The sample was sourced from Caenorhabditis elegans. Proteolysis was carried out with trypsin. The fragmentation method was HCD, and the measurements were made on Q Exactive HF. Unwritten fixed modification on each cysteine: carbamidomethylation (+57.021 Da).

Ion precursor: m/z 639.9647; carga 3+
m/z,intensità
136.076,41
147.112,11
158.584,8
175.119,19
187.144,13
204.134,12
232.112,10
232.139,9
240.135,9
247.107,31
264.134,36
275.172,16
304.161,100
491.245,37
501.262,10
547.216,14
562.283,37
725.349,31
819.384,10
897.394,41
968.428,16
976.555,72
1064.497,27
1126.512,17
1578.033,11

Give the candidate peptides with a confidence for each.
QYASDKVSAAGDYASEAGK
Reliability: firm, 99%

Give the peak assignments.
136.076 [imm(Y)] | 147.112 [y(1)+] | 204.134 [y(2)+] | 264.134 [a(2)+] | 275.172 [y(3)+] | 491.245 [y(5)+] | 547.216 [b(5)-H2O+] | 562.283 [y(6)+] | 725.349 [y(7)+] | 897.394 [y(9)+] | 968.428 [y(10)+] | 1126.512 [y(12)+]

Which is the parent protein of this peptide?
Plant Late Embryo Abundant (LEA) related (lea-1, H2FLL1), residues 137 to 155.

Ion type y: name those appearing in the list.
y1, y2, y3, y5, y6, y7, y9, y10 and y12.

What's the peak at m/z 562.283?
m/z: 562.283 | Ion: y(6)+ | Description: the last 6 residues (ASEAGK), charge 1+